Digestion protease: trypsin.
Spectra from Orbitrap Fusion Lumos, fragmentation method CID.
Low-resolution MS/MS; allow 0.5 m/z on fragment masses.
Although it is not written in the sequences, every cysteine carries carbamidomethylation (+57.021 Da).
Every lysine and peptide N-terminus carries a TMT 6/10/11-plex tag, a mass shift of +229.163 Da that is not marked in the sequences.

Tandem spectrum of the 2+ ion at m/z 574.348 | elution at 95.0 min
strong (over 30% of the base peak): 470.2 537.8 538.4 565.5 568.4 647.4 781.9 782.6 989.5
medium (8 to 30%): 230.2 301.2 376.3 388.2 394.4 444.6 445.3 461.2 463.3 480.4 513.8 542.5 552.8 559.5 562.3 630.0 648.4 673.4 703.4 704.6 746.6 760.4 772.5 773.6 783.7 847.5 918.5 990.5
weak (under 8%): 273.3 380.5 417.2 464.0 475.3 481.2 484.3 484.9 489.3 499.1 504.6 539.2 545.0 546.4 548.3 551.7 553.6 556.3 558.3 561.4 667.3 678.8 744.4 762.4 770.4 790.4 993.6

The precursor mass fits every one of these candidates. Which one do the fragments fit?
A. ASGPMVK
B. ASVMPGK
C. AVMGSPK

Option A, ASGPMVK. The counts of b and y ions that match are 12 for A, 7 for B and 4 for C.

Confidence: almost certain
Explained peaks: [(376.3, "y1"), (475.3, "y2"), (703.4, "y4"), (760.4, "y5"), (847.5, "y6"), (301.2, "b1"), (388.2, "b2"), (445.3, "b3"), (542.5, "b4"), (673.4, "b5"), (772.5, "b6"), (273.3, "a1"), (417.2, "a3"), (744.4, "a6"), (565.5, "parent-H2O 2+"), (773.6, "b6 13C")]